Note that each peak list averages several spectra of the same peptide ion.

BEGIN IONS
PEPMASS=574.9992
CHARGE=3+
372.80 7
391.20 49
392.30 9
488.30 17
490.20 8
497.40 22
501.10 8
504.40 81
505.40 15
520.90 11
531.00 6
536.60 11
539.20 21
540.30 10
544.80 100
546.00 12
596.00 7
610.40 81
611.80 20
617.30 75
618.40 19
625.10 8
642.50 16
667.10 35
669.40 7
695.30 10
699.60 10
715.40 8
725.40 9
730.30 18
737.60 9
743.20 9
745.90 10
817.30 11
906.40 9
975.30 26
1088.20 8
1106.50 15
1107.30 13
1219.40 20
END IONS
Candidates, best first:
- LTQWLTYSLLIPFK [99%]
Modifications: none; Monoisotopic mass: 1721.9756 Da; Explained intensity: 76%; Backbone bonds with an ion: 6 of 13; Taxon: Schizosaccharomyces pombe; Residues the ladder does not order: L1-T6, P12-K14
Ions assigned:
y3 +PFK	391.20
y4 +I	504.40
y5 +L	617.30
y6 +L	730.30
y7 +S	817.30
b6	743.20
b7 +Y	906.40
b8^2 +S	497.40
b9 +L	1106.50
b10 +L	1219.40
b10^2	610.40
b11^2 +I	667.10
y12-H2O^2	745.90
b5-NH3	625.10
b6-H2O	725.40
b8-H2O^2	488.30
b9-H2O^2	544.80
a4	501.10
b12^2 or a6	715.40
y3 M+1	392.30
y4 M+1	505.40
y5 M+1	618.40
b9 M+1	1107.30

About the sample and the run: Sample origin: Schizosaccharomyces pombe. Ion dissociation was performed by CID. Fragment m/z values are accurate only to about 0.5.